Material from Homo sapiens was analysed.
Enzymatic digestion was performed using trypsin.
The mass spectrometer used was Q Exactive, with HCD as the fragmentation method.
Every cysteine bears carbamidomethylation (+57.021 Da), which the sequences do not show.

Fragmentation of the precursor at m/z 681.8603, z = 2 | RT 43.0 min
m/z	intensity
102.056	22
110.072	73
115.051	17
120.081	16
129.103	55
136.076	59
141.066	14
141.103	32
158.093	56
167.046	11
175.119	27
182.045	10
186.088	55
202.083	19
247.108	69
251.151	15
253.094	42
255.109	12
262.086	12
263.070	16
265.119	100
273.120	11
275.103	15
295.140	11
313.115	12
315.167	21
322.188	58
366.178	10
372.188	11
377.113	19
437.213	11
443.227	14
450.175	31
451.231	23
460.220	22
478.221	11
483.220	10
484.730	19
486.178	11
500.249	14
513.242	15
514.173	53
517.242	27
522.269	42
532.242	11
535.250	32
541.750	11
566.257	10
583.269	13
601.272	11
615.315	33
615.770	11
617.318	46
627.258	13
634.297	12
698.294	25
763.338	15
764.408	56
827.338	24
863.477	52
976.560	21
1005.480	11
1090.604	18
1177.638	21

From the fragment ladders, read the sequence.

The precursor ion at m/z 681.8603 carries charge 2+, so its neutral mass is 1361.706 Da.

In the y series, reading runs from the C-terminus and begins at water plus a proton (19.018):
y1 175.119: +156.101 = R
y2 322.188: +147.069 = F
y3 451.231: +129.043 = E
y4 522.269: +71.038 = A
y? 764.408: +242.139 = a gap (could be E + L/I, or K + N, in either order)
y? 863.477: +99.069 = V
y? 976.560: +113.083 = L/I
y? 1090.604: +114.044 = N
y? 1177.638: +87.034 = S
From the final y ion to the full peptide (MH+): 185.08 = a gap (could be A + N, or G + Q, in either order)

b ladder, read from the N-terminal end, beginning with a proton (1.007):
b2 186.088: +185.081 = a gap (could be A + N, or G + Q, in either order)
b3 273.120: +87.032 = S
b5 500.249: +227.129 = a gap (could be A + R, or L/I + N, or Q + V, in either order)

From these steps alone: <gap 185.081>SNLV<gap 242.139>AEFR. Any L could be I.

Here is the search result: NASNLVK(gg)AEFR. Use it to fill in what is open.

NA accounts for the 185.081 gap (calc. 185.080).
K(gg) accounts for the 242.139 gap (calc. 242.138).
Its calculated mass is 1361.705 Da, and the precursor gives 1361.706.

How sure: 99%
Peak labels:
- E immonium, 102.056
- F immonium, 120.081
- a2, 158.093
- y1, 175.119
- b2, 186.088
- b3-18, 255.109
- b3, 273.120
- int(SNL), 315.167
- y2, 322.188
- int(K(gg)AE), 443.227
- y3, 451.231
- b5-17, 483.220
- b5, 500.249
- y4, 522.269
- y5, 764.408
- y6, 863.477
- y7, 976.560
- y8, 1090.604
- y9, 1177.638